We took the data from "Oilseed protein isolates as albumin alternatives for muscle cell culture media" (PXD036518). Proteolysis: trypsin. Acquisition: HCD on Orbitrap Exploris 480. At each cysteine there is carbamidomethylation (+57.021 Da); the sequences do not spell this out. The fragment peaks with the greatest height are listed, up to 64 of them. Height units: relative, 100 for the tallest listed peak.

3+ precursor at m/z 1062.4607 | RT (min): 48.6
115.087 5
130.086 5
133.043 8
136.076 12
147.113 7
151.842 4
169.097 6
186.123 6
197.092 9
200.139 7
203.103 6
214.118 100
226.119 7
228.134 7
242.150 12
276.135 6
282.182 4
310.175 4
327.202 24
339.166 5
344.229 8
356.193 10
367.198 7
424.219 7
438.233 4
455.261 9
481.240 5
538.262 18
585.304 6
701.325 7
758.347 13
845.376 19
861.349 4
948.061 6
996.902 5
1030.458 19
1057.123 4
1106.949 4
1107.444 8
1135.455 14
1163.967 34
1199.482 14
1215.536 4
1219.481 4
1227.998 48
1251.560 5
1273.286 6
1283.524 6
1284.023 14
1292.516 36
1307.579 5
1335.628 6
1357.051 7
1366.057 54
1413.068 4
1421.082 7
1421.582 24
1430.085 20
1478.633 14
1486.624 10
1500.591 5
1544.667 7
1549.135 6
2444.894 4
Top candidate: unassigned
Precursor neutral mass: 3184.360 Da